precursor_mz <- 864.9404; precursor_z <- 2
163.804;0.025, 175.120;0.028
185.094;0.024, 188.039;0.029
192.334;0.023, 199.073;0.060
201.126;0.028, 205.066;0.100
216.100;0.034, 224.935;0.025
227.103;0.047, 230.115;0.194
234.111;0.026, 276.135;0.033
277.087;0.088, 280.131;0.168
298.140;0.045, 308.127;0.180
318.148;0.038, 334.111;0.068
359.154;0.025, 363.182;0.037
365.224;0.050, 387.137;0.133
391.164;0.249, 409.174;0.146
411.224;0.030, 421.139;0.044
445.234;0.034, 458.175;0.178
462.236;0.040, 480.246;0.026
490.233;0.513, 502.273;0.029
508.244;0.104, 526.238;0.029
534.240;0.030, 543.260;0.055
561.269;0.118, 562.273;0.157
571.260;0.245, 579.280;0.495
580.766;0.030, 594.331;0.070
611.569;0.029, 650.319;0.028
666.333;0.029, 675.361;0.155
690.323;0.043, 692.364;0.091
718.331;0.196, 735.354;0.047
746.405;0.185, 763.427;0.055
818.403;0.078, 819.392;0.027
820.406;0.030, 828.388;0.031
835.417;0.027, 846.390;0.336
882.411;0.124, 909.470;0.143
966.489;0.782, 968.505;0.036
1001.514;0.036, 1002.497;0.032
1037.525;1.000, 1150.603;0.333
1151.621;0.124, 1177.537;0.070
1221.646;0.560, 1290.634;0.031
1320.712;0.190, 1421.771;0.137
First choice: [Carbamidomethyl]-SYTVAIAGYALAQMGR [70%]; else another sequence or form [30%]
Interpreted peaks: {"1037.525": "y(10)", "966.489": "y(9)", "1221.646": "y(12)", "490.233": "b(4)-H2O", "579.280": "b(5)", "1150.603": "y(11)", "391.164": "b(3)-H2O", "1320.712": "y(13)", "746.405": "y(7)", "308.127": "b(2)", "280.131": "a(2)", "562.273": "y(5)", "675.361": "y(6)", "409.174": "b(3)", "909.470": "y(8)", "1421.771": "y(14)", "561.269": "b(5)-H2O", "508.244": "b(4)", "692.364": "b(6)", "363.182": "y(3)", "175.120": "y(1)", "201.126": "int TV", "480.246": "a(4)"}

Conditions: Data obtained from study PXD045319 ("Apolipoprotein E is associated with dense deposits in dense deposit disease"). The specimen is from Homo sapiens. Peptides were produced with trypsin as the protease.